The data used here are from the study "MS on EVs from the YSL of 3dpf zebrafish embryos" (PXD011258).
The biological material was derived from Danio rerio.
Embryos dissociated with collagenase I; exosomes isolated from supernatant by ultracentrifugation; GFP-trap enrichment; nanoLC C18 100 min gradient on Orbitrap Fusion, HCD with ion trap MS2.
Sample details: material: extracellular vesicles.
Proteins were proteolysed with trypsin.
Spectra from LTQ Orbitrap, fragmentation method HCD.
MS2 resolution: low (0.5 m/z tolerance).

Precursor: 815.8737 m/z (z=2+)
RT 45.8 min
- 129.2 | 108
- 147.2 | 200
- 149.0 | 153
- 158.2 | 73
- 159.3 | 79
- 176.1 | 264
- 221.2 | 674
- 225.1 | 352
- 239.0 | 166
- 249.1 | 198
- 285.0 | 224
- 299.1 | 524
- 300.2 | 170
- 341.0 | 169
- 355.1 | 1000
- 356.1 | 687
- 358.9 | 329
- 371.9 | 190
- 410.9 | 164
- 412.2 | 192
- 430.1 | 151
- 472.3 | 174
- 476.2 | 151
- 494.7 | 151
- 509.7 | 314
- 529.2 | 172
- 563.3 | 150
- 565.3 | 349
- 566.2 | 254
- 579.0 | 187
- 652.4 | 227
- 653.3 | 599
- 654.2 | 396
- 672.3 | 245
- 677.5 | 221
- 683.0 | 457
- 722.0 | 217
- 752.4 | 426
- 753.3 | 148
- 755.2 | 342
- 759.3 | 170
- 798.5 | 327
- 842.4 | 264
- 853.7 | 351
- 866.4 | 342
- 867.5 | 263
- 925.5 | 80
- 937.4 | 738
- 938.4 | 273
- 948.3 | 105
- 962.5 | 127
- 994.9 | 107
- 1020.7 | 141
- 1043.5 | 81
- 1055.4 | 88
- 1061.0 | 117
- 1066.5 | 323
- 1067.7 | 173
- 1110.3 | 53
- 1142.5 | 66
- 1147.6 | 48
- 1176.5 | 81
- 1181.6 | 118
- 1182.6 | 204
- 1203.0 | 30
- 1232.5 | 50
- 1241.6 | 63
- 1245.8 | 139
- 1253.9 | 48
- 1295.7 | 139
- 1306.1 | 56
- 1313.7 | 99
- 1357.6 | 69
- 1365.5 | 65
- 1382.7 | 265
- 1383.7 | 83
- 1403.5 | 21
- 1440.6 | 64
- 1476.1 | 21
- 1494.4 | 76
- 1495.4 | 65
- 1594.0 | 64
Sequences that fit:
- FTSNN[+0.9840]EANVGSFNTK (75%)
- FTSN[+0.9840]NEANVGSFNTK (15%)
- FTSNNEAN[+0.9840]VGSFNTK (5%)
Too few site-determining ions to place the modification firmly.
Protein's organism: Danio rerio
Peak assignments (top candidate): 937.4 (y(9)), 221.2 (a(2)), 653.3 (y(6)), 752.4 (y(7)), 565.3 (b(5)), 866.4 (y(8)), 1066.5 (y(10)), 938.4 (y(9) isotope), 1382.7 (y(13)), 147.2 (y(1)), 249.1 (b(2)), 1067.7 (y(10) isotope), 753.3 (y(7) isotope), 1295.7 (y(12)), 1181.6 (y(11)), 129.2 (y(1)-H2O), 1241.6 (a(12))